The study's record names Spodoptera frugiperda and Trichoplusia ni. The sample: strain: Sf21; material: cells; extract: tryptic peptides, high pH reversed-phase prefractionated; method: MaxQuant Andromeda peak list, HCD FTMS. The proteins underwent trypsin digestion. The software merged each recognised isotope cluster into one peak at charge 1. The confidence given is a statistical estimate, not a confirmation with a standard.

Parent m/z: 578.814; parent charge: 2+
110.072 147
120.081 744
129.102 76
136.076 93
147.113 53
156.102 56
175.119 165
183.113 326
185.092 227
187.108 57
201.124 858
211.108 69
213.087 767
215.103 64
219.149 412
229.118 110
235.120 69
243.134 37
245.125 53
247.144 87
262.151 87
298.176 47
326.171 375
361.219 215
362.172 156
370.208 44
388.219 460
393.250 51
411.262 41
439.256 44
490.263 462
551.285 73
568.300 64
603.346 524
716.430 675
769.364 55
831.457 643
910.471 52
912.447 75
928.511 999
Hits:
  EVPDLLEVSR	0.99
Calculated mass: 1155.6136 Da; Bonds covered: 8 of 9; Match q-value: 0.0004; Species: Spodoptera frugiperda; Measured neutral mass: 1155.613 Da; Residues whose order the peaks leave open: E1-V2
Peak identities:
* 175.119 = y1
* 185.092 = int. PD-CO
* 187.108 = int. VS
* 201.124 = a2
* 211.108 = b2-H2O
* 213.087 = int. PD
* 229.118 = b2
* 243.134 = int. LE
* 245.125 = y2-NH3
* 262.151 = y2
* 298.176 = a3
* 326.171 = b3
* 361.219 = y3
* 439.256 = int. PDLL
* 490.263 = y4
* 568.300 = int. PDLLE
* 603.346 = y5
* 716.430 = y6
* 831.457 = y7
* 928.511 = y8